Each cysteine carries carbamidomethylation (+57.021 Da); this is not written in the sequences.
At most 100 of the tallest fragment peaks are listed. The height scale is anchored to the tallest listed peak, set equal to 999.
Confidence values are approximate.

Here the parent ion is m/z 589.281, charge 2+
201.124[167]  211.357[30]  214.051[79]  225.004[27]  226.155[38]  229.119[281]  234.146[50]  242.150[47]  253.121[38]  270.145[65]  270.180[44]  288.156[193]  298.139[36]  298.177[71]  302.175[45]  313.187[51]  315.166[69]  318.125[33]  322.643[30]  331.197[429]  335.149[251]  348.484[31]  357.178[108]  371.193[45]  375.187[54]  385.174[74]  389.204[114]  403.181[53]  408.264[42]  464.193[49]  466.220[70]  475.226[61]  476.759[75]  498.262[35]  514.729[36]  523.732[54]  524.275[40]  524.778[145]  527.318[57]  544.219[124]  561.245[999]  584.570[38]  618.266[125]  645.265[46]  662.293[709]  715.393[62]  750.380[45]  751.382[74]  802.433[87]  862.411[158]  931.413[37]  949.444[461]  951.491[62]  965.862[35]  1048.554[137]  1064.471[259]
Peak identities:
mz,ion
335.149,y2 +CR
464.193,y3 +E
561.245,y4 +P
662.293,y5 +T
862.411,y6 +K[Lactyl]
949.444,y7 +S
475.226,y7^2
1064.471,y8 +D
229.119,b2 +ID
318.125,y2-NH3
544.219,y4-NH3
645.265,y5-NH3
322.643,y5-H2O^2
466.220,y7-H2O^2
523.732,y8-H2O^2
298.139,b3-H2O
498.262,b4-H2O
201.124,a2
288.156,a3
371.193,internal SK[Lactyl]T-H2O
385.174,internal DSK[Lactyl]-H2O
389.204,internal SK[Lactyl]T
403.181,internal DSK[Lactyl]
Peptide call: IDSK[Lactyl]TPECR
Reliability: 90%
Share of listed intensity explained: 64%
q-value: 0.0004
Protein match: Vacuolar protein sorting-associated protein VTA1 homolog (VTA1, Q9NP79)
Organism: Homo sapiens
Observed mass: 1176.547 Da
Order not fixed by the main ion series: C8-R9

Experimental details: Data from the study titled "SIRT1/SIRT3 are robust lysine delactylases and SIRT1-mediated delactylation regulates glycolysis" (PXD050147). In terms of species, the sample is from Homo sapiens. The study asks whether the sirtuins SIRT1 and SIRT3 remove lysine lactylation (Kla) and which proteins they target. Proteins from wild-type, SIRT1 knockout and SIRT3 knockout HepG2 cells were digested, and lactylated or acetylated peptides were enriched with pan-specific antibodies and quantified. Sample details: strain: HepG2; material: cells; health: hepatoblastoma; genotype: SIRT1 knockout; extract: lysine lactylation peptide enrichment (pan anti-Kla). Proteolytic enzyme: trypsin. These are HCD spectra acquired on Q Exactive HF.